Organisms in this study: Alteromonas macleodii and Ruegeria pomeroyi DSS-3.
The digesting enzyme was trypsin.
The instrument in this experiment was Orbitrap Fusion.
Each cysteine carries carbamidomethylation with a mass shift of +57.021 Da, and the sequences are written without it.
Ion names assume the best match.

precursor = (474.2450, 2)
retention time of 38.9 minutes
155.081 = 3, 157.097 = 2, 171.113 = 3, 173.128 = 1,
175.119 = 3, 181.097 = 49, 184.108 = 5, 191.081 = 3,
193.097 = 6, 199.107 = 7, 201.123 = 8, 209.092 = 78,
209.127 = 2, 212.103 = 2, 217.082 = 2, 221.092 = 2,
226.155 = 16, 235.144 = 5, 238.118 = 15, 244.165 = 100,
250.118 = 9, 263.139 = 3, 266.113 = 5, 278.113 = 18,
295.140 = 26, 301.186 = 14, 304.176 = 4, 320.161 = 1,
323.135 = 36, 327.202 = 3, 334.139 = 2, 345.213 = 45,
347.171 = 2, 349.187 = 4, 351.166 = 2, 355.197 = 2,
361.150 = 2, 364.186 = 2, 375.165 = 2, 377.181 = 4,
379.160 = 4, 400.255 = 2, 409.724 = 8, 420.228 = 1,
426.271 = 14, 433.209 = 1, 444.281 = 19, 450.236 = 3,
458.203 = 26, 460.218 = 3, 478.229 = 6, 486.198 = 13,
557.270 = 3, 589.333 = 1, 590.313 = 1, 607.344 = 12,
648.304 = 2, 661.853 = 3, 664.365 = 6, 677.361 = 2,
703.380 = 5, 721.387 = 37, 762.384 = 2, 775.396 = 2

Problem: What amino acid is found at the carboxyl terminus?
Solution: Lysine (K).

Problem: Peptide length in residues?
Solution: It has 9 residues.

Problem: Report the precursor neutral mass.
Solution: 946.475 Da = 2 × (m/z − 1.00728).

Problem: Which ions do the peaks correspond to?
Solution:
ion	m/z
y2	244.165
y3	345.213
y4	444.281
y5	607.344
y5 2+	304.176
y6	664.365
y7	721.387
y8 2+	409.724
y2-H2O	226.155
y3-H2O	327.202
y4-H2O	426.271
y5-H2O	589.333
y5-NH3	590.313
y7-H2O	703.380
b2-H2O	209.092
b3-H2O	266.113
b4-H2O	323.135
b5-H2O	486.198
a2	199.107
internal PG	155.081
internal VT-CO	173.128
internal GY-CO	193.097
internal VT	201.123
internal PGG	212.103
internal GY	221.092
internal YV-CO	235.144
internal YV	263.139
internal GGY	278.113
internal GYV	320.161
internal YVT	364.186
internal PGGY	375.165
internal GGYV	377.181

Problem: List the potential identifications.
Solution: EPGGYVTPK (0.99)

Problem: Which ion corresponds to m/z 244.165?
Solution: The peak at m/z 244.165 belongs to y2, i.e. the last 2 residues (PK), charge 1+.

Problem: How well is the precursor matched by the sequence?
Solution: By calculation the m/z is 474.2453, which means an error of -0.6 ppm.

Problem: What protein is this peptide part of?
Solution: Aspartate-semialdehyde dehydrogenase (asd, Q5LM52, Ruegeria pomeroyi), residues 277 to 285.